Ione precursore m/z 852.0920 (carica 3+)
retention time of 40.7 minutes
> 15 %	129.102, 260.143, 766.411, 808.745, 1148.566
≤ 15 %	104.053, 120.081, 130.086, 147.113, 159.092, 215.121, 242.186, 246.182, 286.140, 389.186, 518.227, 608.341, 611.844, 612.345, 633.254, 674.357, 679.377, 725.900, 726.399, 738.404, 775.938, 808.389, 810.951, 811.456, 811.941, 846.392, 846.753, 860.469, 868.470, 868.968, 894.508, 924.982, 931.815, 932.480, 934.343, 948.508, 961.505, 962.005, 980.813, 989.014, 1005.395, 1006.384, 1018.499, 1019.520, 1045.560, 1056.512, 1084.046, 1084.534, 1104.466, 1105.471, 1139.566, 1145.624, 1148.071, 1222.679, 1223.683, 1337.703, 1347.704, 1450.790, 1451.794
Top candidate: MKEEDWDAVLDTNLKSAFNTVK, 0.99
Calculated monoisotopic mass: 2553.2421 Da | Error: +4.7 ppm | Share of listed intensity explained: 63% | Protein: 3-oxoacyl-[acyl-carrier-protein] reductase (Amuc_0994, B2UQT7) | Protein positions: 103-124 | Organism: Akkermansia muciniphila | Residues the ladder does not order: M1-K2, T12-L14, F18-T20
Peak labels: 104.053 Imm-M, 120.081 Imm-F, 129.102 y1-H2O+, 130.086 y1-NH3+, 147.113 y1+, 159.092 Imm-W, 246.182 y2+, 260.143 b2+, 286.140 DAV internal, 389.186 b3+, 518.227 b4+, 608.341 y5+, 611.844 y11++, 612.345 y11++ iso1, 633.254 b5+, 679.377 y6+, 725.900 y13++, 726.399 y13++ iso1, 766.411 y7+, 810.951 y15++, 811.456 y15++ iso1, 868.470 y16++, 868.968 y16++ iso1, 894.508 y8+, 961.505 y17++, 1005.395 b8+, 1104.466 b9+, 1105.471 b9+ iso1, 1148.071 y20++, 1222.679 y11+, 1223.683 y11+ iso1, 1337.703 y12+, 1450.790 y13+, 1451.794 y13+ iso1

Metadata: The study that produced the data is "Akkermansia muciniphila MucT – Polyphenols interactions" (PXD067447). Species: Akkermansia muciniphila ATCC BAA-835. Sample conditions: strain: MucT (ATCC BAA-835); material: cells; medium: basal medium; treatment: vehicle control; time: 21 h. The peptides come from proteins digested with trypsin. The fragmentation method was HCD, and the measurements were made on Orbitrap Exploris 480.